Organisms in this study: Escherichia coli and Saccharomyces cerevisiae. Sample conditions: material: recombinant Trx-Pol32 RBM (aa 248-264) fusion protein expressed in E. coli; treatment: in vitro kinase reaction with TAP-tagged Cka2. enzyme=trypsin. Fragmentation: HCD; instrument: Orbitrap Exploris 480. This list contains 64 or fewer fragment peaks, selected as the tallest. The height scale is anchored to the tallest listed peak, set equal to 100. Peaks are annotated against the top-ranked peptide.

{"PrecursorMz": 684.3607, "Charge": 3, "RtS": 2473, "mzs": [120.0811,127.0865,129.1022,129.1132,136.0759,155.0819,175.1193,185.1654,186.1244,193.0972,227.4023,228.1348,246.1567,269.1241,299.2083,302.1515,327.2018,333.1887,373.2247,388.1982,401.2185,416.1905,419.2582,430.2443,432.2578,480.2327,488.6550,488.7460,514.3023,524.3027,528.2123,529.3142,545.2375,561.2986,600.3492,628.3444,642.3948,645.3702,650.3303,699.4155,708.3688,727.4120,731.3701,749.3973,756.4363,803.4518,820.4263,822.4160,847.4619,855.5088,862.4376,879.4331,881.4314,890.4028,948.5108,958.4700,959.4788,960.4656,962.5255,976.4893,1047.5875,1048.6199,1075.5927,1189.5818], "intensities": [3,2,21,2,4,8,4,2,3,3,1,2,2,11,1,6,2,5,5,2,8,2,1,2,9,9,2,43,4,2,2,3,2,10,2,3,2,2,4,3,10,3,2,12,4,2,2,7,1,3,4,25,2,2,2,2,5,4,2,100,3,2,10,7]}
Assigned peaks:
* 175.12 = y1 +R
* 246.16 = y2 +A
* 333.19 = y3 +S
* 432.26 = y4 +V
* 561.30 = y5 +E
* 708.37 = y6 +F
* 822.42 = y7 +N
* 879.43 = y8 +G
* 976.49 = y9 +P
* 488.75 = y9^2
* 650.33 = b6
* 749.40 = b7 +V
* 1075.59 = b11
* 958.47 = y9-H2O
* 480.23 = y9-NH3^2
* 193.10 = a2
* 127.09 = int PG-CO
* 155.08 = int PG
* 228.13 = int IGG
* 269.12 = int PGN
* 302.15 = int PGF
* 327.20 = int VIGG
* 401.22 = int PGFV
* 416.19 = int PGNF
* 430.24 = int KPGF
* 514.30 = int PGFVI
* 545.24 = int PGNFE
* 120.08 = imm. F
* 129.11 = imm. R
* 136.08 = imm. Y
Matches:
1. GYKPGFVIGGVPGNFEVSAR	99%
Share of listed intensity explained: 74% | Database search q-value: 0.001 | Precursor neutral mass: 2050.060 Da | Order not shown by the fragments: G1-F6, I8-V11